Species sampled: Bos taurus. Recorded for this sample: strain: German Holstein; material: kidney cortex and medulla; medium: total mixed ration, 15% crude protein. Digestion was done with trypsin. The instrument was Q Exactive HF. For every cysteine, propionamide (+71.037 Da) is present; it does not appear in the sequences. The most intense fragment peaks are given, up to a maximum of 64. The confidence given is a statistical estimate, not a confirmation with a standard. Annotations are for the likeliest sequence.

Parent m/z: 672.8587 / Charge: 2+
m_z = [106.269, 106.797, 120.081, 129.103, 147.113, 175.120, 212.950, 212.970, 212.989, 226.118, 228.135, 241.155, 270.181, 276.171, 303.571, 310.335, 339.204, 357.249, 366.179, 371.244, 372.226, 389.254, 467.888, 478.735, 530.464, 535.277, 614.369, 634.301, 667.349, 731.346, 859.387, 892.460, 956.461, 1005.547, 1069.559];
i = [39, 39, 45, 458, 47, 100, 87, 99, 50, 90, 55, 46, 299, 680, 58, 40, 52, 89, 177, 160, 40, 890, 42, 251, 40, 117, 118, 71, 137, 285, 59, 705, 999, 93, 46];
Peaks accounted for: {"Imm-F": 120.081, "y1": 175.120, "internal PGA": 226.118, "b2": 276.171, "internal IPGA": 339.204, "y7^2": 366.179, "b3-H2O": 371.244, "b3-NH3": 372.226, "b3": 389.254, "y10^2": 478.735, "y11^2": 535.277, "b6": 614.369, "y6": 634.301, "y7-CH4SO": 667.349, "y7": 731.346, "y10-CH4SO": 892.460, "y10": 956.461, "y11-CH4SO": 1005.547, "y11": 1069.559}
Putative peptide: FKIPGAPPASM[Oxidation]GR [90%]
Theoretical neutral mass: 1343.7020 Da; Precursor mass error: +0.6 ppm; Share of listed intensity explained: 77%; Cleavages seen: 5 of 12; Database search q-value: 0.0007; From protein: Rab GDP dissociation inhibitor beta (GDI2, P50397); Species: Bos taurus; Precursor neutral mass: 1343.703 Da